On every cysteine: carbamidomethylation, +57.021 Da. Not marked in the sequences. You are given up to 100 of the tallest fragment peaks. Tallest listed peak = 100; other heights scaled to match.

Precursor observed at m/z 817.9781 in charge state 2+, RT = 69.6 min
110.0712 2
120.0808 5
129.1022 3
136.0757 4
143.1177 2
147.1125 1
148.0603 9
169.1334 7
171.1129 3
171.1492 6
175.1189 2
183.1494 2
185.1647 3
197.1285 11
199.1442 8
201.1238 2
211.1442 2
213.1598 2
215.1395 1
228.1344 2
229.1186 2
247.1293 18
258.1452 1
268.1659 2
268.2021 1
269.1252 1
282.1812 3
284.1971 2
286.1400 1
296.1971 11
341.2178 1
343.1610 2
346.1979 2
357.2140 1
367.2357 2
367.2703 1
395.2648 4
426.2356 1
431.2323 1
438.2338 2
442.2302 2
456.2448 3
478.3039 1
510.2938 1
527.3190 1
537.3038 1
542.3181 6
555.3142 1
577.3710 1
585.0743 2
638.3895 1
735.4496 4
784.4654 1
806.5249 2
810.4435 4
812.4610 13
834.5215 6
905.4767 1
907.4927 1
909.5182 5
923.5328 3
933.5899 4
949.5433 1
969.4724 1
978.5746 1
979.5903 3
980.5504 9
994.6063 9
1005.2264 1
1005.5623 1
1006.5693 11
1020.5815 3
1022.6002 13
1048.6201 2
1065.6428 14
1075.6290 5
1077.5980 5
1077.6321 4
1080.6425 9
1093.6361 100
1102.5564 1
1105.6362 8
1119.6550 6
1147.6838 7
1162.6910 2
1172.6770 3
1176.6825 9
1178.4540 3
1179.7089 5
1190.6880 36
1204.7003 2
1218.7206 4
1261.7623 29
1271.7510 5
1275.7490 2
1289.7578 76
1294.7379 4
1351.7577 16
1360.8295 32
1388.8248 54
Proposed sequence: LGIGDVTRPLAPVVVE (very strong, 99%)
Elemental formula: C74H127N19O22
Error: +0.8 ppm
Intensity explained: 80%
Bond coverage: 14 of 15
Neutral mass: 1633.942 Da
Termini: one end was not made by the enzyme
Assigned peaks: [(148.0603, "y1"), (247.1293, "y2"), (346.1979, "y3"), (542.3181, "y5"), (979.5903, "y9"), (1080.6425, "y10"), (1179.7089, "y11"), (1294.7379, "y12"), (1351.7577, "y13"), (171.1129, "b2"), (284.1971, "b3"), (341.2178, "b4"), (456.2448, "b5"), (555.3142, "b6"), (812.4610, "b8"), (909.5182, "b9"), (1022.6002, "b10"), (1093.6361, "b11"), (1190.6880, "b12"), (1289.7578, "b13"), (1388.8248, "b14"), (229.1186, "y2-H2O"), (1162.6910, "y11-NH3"), (438.2338, "b5-H2O"), (537.3038, "b6-H2O"), (1075.6290, "b11-H2O"), (1172.6770, "b12-H2O"), (1271.7510, "b13-H2O"), (735.4496, "b15-H2O 2+"), (143.1177, "a2"), (527.3190, "a6"), (784.4654, "a8"), (994.6063, "a10"), (1065.6428, "a11"), (1261.7623, "a13"), (1360.8295, "a14"), (169.1334, "internal PV-CO"), (171.1492, "internal VV-CO"), (183.1494, "internal PL-CO"), (197.1285, "internal PV"), (199.1442, "internal VV"), (201.1238, "internal VT"), (211.1442, "internal PL"), (228.1344, "internal GIG"), (268.1659, "internal APV"), (282.1812, "internal PLA"), (286.1400, "internal IGD"), (296.1971, "internal PVV"), (343.1610, "internal GIGD"), (367.2357, "internal APVV"), (395.2648, "internal PVVV"), (478.3039, "internal PLAPV"), (577.3710, "internal PLAPVV")]

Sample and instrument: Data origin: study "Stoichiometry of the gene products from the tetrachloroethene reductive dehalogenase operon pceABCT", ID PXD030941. Digestion was done with trypsin. What were the spectra measured on? Orbitrap Exploris 480.